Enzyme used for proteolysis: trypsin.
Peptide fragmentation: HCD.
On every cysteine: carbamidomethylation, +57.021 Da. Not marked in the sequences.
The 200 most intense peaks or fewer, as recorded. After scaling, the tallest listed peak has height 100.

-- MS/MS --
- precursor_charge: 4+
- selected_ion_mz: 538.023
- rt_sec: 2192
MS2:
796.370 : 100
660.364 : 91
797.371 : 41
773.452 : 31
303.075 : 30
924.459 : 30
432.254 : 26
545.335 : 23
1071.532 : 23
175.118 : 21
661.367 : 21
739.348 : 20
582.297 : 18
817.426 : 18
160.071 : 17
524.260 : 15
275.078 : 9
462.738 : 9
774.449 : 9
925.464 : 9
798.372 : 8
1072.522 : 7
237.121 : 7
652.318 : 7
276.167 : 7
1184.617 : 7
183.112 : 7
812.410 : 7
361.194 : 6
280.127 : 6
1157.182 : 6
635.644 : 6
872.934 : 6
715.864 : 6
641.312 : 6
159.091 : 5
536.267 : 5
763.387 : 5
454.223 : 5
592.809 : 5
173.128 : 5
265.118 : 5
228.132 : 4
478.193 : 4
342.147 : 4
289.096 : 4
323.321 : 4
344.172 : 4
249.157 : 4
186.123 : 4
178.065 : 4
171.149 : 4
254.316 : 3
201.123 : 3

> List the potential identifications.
{"INCQGKTYLFKGSQYWR": "99%"}

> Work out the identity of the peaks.
mz,ion
159.09,immonium W
175.12,y1
186.12,int GK
228.13,b2
237.12,int TY-CO
265.12,int TY
275.08,int NC
276.17,int FK
289.10,int CQ
344.17,y2-NH3
361.19,y2
454.22,y7-NH3^2
462.74,y7^2
524.26,y3
536.27,y8^2
592.81,y9^2
641.31,y15^3
652.32,y4
715.86,y11-H2O^2
739.35,y5
796.37,y6
797.37,y6 iso1
798.37,y6 iso2
817.43,y13^2
872.93,y14-NH3^2
924.46,y7
925.46,y7 iso1
1071.53,y8
1184.62,y9

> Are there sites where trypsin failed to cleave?
Yes, 2; the enzyme did not cut after K6 and K11.